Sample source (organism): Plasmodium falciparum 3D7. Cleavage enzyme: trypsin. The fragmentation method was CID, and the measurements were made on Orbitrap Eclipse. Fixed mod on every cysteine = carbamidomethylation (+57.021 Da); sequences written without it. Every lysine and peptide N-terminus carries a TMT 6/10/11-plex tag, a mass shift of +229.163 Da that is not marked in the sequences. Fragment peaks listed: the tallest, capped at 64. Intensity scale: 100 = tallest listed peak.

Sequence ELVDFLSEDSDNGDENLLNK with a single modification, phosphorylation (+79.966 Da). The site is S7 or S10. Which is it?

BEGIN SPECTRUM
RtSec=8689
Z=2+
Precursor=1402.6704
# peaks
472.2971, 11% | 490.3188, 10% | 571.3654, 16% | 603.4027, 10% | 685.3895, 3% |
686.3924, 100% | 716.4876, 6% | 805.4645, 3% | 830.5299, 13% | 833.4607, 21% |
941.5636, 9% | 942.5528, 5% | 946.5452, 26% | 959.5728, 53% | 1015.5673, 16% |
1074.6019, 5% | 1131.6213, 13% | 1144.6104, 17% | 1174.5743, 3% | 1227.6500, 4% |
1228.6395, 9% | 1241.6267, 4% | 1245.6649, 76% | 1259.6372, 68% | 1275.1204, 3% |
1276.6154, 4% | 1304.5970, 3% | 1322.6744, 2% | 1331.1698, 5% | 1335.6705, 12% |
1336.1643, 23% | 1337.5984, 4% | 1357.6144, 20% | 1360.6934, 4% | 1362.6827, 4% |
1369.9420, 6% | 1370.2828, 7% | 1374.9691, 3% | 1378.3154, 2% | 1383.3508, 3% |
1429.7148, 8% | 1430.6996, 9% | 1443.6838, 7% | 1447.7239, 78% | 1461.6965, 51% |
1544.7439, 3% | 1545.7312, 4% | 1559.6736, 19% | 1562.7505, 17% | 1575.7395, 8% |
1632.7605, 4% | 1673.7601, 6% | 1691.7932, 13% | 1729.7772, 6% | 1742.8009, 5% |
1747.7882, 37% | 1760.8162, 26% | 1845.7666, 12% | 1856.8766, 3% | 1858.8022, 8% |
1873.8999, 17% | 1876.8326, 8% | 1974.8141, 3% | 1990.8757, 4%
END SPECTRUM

So it is S7: ELVDFLS[Phospho]EDSDNGDENLLNK. b9 at 1357.6144, y11 at 1447.7239 and y12 at 1562.7505 can be explained by S7 but not by S10.

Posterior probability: 99%
Peak annotations:
472.2971: b2
490.3188: y2
571.3654: b3
603.4027: y3
686.3924: b4
716.4876: y4
805.4645: a5
830.5299: y5
833.4607: b5
941.5636: y6-18
942.5528: y6-17
946.5452: b6
959.5728: y6
1015.5673: b7-98
1074.6019: y7
1131.6213: y8
1144.6104: b8-98
1174.5743: y19-98(2+)
1227.6500: y9-18
1228.6395: y9-17
1245.6649: y9
1259.6372: b9-98
1357.6144: b9
1360.6934: y10
1429.7148: y11-18
1430.6996: y11-17
1447.7239: y11
1461.6965: b11-98
1544.7439: y12-18
1545.7312: y12-17
1559.6736: b11
1562.7505: y12
1575.7395: b12-98
1632.7605: b13-98
1691.7932: y13
1747.7882: b14-98
1760.8162: y14-98
1845.7666: b14
1858.8022: y14
1873.8999: y15-98
1876.8326: b15-98
1974.8141: b15
1990.8757: b16-98